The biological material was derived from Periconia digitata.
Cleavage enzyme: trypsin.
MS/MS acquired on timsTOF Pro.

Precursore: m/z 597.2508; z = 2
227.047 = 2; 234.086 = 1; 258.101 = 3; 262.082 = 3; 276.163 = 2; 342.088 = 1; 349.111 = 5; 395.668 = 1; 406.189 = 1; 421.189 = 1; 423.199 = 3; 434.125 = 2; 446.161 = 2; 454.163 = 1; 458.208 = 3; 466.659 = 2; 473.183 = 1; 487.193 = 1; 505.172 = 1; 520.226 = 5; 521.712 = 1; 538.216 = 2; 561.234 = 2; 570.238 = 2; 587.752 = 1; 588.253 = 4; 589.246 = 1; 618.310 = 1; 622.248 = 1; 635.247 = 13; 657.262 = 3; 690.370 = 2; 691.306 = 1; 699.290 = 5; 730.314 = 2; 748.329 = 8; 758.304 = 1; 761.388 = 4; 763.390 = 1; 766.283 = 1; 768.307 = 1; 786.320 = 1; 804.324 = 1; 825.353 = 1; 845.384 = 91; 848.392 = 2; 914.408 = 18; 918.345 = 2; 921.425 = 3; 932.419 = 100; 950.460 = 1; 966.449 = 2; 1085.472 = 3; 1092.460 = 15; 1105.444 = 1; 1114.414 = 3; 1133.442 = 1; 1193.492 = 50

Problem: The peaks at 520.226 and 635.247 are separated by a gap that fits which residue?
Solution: gap=115.021; residue=aspartate (D); residue mass=115.027

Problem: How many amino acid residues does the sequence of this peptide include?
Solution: Its length is 10 residues.

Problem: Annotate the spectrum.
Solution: 520.226 (y4); 635.247 (y5 +D); 748.329 (y6 +I); 845.384 (y7 +P); 423.199 (y7²⁺); 932.419 (y8 +S); 1092.460 (y9 +C(cam)); 262.082 (b2 +TC(cam)); 349.111 (b3 +S); 446.161 (b4 +P); 918.345 (b8); 730.314 (y6-H2O); 914.408 (y8-H2O); 458.208 (y8-NH3²⁺); 538.216 (y9-NH3²⁺); 234.086 (a2); 588.253 (precursor-H2O²⁺); 1193.492 (precursor); 473.183 (internal IDED); 570.238 (internal PIDED)

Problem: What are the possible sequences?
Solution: TC(cam)SPIDEDEK
Confidence: high

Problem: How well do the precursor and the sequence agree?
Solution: By calculation the m/z is 597.2532, which means an error of -4.0 ppm.

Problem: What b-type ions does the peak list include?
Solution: b2, b3, b4 and b8.